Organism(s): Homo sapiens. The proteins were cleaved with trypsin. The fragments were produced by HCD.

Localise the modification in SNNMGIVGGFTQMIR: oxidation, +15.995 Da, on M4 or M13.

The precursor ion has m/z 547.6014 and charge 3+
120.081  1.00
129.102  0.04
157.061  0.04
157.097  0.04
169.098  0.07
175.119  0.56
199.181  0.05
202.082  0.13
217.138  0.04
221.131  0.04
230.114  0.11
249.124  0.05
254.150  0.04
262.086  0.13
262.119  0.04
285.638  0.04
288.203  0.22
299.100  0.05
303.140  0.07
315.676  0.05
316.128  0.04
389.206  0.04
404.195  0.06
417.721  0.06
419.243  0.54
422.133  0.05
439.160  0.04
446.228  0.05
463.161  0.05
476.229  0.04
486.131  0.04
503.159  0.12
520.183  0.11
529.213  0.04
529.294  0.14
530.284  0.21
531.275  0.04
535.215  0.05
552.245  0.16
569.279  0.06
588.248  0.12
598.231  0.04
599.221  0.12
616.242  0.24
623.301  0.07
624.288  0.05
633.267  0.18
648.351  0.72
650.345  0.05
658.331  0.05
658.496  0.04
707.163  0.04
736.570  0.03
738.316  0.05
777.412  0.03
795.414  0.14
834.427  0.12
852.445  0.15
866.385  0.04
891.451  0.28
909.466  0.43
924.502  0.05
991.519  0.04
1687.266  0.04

With the modification at M4, the peptide reads SNNM[+15.9949]GIVGGFTQMIR. Ion(s) y3 at 419.243, y5 at 648.351 and y8 at 909.466: match for M4, no match for M13.

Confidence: 0.99
Peaks accounted for: {"120.081": "F immonium", "129.102": "VG-CO internal", "157.097": "VG internal", "175.119": "y1", "202.082": "b2", "221.131": "FT-CO internal", "230.114": "TQ internal", "249.124": "FT internal", "262.086": "NM[+15.9949] internal", "262.119": "GGF internal", "288.203": "y2", "299.100": "b3-NH3", "315.676": "y5-H2O 2+", "316.128": "b3", "389.206": "y6-H2O 2+", "417.721": "y7-H2O 2+", "419.243": "y3", "446.228": "y8-H2O 2+", "463.161": "b4", "503.159": "b5-NH3", "520.183": "b5", "529.294": "y4-H2O", "616.242": "b6-NH3", "633.267": "b6", "648.351": "y5", "777.412": "y6-H2O", "795.414": "y6", "834.427": "y7-H2O", "852.445": "y7", "891.451": "y8-H2O", "909.466": "y8"}